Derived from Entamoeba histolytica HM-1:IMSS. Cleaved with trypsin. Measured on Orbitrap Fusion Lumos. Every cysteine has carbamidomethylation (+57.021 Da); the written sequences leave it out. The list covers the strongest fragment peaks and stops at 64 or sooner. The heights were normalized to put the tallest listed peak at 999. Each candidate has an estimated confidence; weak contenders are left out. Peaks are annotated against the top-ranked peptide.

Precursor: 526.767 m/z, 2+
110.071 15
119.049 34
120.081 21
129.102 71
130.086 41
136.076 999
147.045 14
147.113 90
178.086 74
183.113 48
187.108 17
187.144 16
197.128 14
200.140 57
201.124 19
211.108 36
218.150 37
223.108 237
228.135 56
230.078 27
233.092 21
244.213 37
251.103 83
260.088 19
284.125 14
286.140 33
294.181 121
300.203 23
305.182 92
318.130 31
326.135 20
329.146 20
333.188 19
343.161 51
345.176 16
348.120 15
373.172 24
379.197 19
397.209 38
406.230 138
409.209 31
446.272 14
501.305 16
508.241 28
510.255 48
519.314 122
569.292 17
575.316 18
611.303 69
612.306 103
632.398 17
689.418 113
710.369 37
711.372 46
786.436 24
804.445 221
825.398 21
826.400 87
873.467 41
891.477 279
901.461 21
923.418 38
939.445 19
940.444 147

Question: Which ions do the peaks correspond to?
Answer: y1 +K at 147.113; y2 +F at 294.181; y3 +D at 409.209; y4 +T at 510.255; y5 +T at 611.303; y6 +V at 710.369; y7 +D at 825.398; y8 +N at 939.445; b2 +IN at 228.135; b3 +D at 343.161; y1-H2O at 129.102; y1-NH3 at 130.086; b2-NH3 at 211.108; b3-NH3 at 326.135; a2 at 200.140; imm F at 120.081

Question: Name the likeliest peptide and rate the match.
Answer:
  INDVTTDFK [0.99]

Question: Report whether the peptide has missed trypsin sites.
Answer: Missed sites: 0.